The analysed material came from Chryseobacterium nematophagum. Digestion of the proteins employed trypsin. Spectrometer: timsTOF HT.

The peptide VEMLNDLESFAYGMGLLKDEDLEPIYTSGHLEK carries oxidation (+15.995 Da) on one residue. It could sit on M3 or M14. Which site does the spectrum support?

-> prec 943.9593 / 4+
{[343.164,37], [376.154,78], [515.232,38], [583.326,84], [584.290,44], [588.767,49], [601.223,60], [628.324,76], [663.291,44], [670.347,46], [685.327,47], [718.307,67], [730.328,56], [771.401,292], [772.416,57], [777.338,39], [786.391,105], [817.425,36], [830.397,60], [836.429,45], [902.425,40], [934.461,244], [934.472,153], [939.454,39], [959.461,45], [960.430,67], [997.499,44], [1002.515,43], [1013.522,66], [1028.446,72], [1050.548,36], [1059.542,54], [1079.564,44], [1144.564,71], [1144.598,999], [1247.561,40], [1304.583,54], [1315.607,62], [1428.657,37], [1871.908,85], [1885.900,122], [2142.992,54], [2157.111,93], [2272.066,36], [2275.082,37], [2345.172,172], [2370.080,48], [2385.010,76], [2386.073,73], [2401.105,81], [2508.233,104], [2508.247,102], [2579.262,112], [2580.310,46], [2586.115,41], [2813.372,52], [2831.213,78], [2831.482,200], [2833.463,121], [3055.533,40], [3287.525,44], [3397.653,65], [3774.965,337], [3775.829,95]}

Answer: M3 (VEM(+15.99)LNDLESFAYGMGLLKDEDLEPIYTSGHLEK). y21 at 2345.172, y22 at 2508.233 and y23 at 2579.262 will fit M3 but will not fit M14.

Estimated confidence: secure
Fragment annotation: 1144.598 y10, 771.401 y7, 934.461 y8, 2345.172 y21, 2579.262 y23, 2508.233 y22, 2157.111 y19, 583.326 y5, 376.154 b3, 628.324 y11-H2O^2, 1144.564 y20^2, 960.430 b8, 718.307 b6, 3397.653 y30, 2142.992 b19, 2813.372 y25, 2370.080 b21-NH3, 670.347 y6, 1247.561 b11-H2O, 3055.533 y27, 939.454 precursor-H2O^4, 343.164 internal-LND, 2272.066 b20, 1050.548 y18^2